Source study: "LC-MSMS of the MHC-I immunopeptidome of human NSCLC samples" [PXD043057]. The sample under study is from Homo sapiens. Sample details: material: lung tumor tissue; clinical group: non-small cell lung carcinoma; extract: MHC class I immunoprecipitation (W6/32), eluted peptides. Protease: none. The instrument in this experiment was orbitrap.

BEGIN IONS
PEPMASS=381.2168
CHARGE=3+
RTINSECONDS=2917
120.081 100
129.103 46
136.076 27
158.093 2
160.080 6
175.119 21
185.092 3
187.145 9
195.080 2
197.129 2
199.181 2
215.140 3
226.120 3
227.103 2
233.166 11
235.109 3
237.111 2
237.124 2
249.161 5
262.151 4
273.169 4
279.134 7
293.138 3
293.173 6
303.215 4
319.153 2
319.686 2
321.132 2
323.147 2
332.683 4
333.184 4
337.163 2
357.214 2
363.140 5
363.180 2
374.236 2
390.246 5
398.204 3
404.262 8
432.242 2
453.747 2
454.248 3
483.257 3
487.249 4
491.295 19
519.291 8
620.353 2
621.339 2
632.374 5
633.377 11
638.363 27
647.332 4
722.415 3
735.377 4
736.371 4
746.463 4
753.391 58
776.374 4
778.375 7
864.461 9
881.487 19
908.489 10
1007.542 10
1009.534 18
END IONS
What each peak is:
175.119	y1+ +R
303.215	y2+ +K
404.262	y3+ +T
491.295	y4+ +S
638.363	y5+ +F
319.686	y5++
753.391	y6+ +D
881.487	y7+ +K
158.093	y1-NH3+
620.353	y5-H2O+
621.339	y5-NH3+
735.377	y6-H2O+
736.371	y6-NH3+
864.461	y7-NH3+
432.242	y7-H2O++
233.166	a2+
235.109	internal FS
357.214	internal LKD
120.081	Imm-F
Matches:
1. FLKDFSTKR (confidence 0.99)
Modified residues: none
Calculated mass: 1140.6291 Da
Error: -0.5 ppm
Backbone bonds with an ion: 7 of 8
Measured neutral mass: 1140.629 Da
Order not fixed by the main ion series: F1-L2